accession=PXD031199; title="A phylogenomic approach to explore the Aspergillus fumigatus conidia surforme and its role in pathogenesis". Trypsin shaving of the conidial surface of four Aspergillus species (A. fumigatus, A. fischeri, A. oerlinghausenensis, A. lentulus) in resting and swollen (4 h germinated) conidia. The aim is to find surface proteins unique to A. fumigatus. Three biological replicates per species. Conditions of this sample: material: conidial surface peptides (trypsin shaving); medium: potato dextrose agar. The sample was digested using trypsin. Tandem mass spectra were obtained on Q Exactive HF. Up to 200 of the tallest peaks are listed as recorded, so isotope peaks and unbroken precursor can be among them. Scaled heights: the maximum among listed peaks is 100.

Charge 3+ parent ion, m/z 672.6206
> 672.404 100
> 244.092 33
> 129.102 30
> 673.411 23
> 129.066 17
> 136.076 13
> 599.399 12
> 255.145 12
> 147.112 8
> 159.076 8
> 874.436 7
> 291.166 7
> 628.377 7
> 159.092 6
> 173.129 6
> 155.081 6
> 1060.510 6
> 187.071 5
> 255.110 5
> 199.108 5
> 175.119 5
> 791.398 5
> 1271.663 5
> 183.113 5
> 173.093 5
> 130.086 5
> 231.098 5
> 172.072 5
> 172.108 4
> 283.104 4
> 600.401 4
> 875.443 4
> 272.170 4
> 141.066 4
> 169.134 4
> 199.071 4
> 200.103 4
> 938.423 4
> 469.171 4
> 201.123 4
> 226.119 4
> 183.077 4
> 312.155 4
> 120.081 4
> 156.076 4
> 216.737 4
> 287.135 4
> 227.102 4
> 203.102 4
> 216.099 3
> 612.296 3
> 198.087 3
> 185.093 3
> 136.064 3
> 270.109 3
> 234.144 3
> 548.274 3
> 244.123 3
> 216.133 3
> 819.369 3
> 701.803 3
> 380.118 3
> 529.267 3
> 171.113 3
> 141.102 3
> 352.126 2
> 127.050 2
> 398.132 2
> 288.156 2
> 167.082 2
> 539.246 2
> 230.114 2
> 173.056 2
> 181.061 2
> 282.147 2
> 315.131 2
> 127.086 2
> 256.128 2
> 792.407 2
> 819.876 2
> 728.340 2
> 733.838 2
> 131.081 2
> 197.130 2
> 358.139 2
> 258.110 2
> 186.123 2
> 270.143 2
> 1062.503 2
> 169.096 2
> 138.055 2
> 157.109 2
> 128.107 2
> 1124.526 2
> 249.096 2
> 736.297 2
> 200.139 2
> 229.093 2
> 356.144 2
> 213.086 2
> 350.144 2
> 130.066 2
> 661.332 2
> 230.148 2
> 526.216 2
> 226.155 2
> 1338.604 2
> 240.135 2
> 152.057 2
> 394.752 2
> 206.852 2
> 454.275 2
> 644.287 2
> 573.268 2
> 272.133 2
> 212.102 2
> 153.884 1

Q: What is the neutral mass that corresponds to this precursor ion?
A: Evaluating 3 × (m/z − 1.00728) gives 2014.840 Da.

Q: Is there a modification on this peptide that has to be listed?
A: Yes. To report: oxidation on M12.

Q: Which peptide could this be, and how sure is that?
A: AGDAGNGADYWM(ox)SRQEGSK
Match confidence: 0.99

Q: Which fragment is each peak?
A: b2 at 129.066, y1-H2O at 129.102, y1-NH3 at 130.086, imm(Y) at 136.076, y1 at 147.112, imm(W) at 159.092, a3 at 216.099, y2-H2O at 216.133, internal-GNG at 229.093, y2 at 234.144, b3 at 244.092, a4 at 287.135, y3 at 291.166, b4 at 315.131, b6-NH3 at 469.171, y5 at 548.274, y10-CH4SO^2 at 612.296, y10^2 at 644.287, y11^2 at 701.803, y7 at 791.398, y7 M+1 at 792.407, y8-CH4SO at 874.436, y8-CH4SO M+1 at 875.443, y8 at 938.423, y9-CH4SO at 1060.510, y9 at 1124.526, y11-CH4SO at 1338.604

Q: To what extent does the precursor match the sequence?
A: The m/z calculates to 672.6219, so the error is -2.0 ppm.

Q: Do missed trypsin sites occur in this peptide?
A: 1 in total, after R14.

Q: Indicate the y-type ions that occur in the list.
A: y1, y2, y3, y5, y7, y8, y9, y10 and y11.